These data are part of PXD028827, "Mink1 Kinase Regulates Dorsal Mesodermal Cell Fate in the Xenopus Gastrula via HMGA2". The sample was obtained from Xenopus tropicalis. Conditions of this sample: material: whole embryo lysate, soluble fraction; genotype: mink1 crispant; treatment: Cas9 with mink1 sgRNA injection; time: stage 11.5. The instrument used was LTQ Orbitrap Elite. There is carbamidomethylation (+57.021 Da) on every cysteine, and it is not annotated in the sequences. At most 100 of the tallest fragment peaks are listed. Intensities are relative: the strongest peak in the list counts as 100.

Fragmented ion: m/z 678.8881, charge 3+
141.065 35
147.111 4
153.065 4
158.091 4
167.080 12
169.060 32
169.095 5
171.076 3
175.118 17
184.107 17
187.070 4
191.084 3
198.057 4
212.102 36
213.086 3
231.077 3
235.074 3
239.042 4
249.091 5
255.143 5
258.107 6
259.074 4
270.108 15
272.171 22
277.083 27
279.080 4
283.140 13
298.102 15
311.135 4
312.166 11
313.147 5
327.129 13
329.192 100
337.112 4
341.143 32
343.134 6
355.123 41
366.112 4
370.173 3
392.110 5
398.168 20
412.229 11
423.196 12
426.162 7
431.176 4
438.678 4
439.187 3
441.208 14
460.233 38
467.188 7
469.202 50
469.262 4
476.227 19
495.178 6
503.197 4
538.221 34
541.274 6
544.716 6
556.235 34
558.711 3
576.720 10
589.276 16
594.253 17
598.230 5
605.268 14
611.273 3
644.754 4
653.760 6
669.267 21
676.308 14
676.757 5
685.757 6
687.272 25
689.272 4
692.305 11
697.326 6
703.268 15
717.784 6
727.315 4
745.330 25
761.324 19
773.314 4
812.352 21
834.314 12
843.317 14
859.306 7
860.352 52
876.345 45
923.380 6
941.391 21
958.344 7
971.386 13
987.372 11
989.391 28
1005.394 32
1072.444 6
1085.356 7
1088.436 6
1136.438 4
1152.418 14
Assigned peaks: y3 at 329.192; b6-H3PO4 at 469.202; y8-H3PO4 at 876.345; b3-H3PO4 at 212.102; b2-H3PO4 at 141.065; b7-H3PO4 at 556.235; b4-H3PO4 at 341.143; y9-H3PO4 at 1005.394; int EG-H2O at 169.060; int M(ox)E at 277.083; b8-H3PO4 at 687.272; y2 at 272.171; b5-H3PO4 at 398.168; y4 at 476.227; y7-H3PO4 at 761.324; y1 at 175.118; y5 at 605.268; y10-H3PO4 at 1152.418; b9-H3PO4 at 834.314; y6 at 692.305; y3-NH3 at 312.166; y4-CH4SO at 412.229; y10-H3PO4²⁺ at 576.720; y7 at 859.306; y9-H2O at 1085.356; int AEG at 258.107; y5-CH4SO at 541.274; y12-H3PO4²⁺ at 685.757; y2-NH3 at 255.143; int M(ox)E-CO at 249.091; int M(ox)ED at 392.110; int M(ox)E-H2O at 259.074; y8-H3PO4²⁺ at 438.678; y9-H3PO4²⁺ at 503.197; y1-NH3 at 158.091; int MM(ox) at 279.080; int EG at 187.070; b2 at 239.042; int SMM(ox) at 366.112; y8-H3PO4²⁺ M+1 at 439.187
Putative peptide: AS(ph)AEGASMM(ox)EDS(ph)SEM(ox)GPR
ID confidence: more likely than not, 80%
Not ruled out: AS(ph)AEGASM(ox)MEDS(ph)SEM(ox)GPR - less likely, 15%
The site of the modification is ambiguous.
Precursor neutral mass: 2033.642 Da